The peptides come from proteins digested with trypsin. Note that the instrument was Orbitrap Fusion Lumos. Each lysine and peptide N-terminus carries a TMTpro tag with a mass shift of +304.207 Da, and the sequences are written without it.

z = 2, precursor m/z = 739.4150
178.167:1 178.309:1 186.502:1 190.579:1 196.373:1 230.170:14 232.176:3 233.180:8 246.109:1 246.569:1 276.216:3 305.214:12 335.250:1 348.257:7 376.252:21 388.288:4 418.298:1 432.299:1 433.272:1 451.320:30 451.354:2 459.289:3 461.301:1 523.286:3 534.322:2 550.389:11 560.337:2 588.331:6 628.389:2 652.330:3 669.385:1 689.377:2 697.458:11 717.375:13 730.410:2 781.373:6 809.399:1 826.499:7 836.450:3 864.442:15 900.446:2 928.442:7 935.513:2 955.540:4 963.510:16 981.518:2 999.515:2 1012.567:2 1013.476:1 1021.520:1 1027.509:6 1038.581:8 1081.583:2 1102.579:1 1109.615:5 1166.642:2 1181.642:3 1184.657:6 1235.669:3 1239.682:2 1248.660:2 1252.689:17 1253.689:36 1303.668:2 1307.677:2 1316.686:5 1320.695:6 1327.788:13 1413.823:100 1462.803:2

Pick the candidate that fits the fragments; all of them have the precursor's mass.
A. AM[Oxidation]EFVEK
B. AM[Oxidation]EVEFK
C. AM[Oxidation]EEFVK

C (AM[Oxidation]EEFVK). b and y ions matched to peaks: 8 for A, 8 for B and 12 for C.

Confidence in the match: almost certain
Fragment ions:
451.320	y1
550.389	y2
697.458	y3
826.499	y4
955.540	y5
1102.579	y6
376.252	b1
523.286	b2
652.330	b3
781.373	b4
928.442	b5
1027.509	b6
1038.581	y6-CH4SO
459.289	b2-CH4SO
588.331	b3-CH4SO
717.375	b4-CH4SO
864.442	b5-CH4SO
963.510	b6-CH4SO
348.257	a1
900.446	a5
999.515	a6
730.410	prec-H2O(2+)
305.214	cleaved tag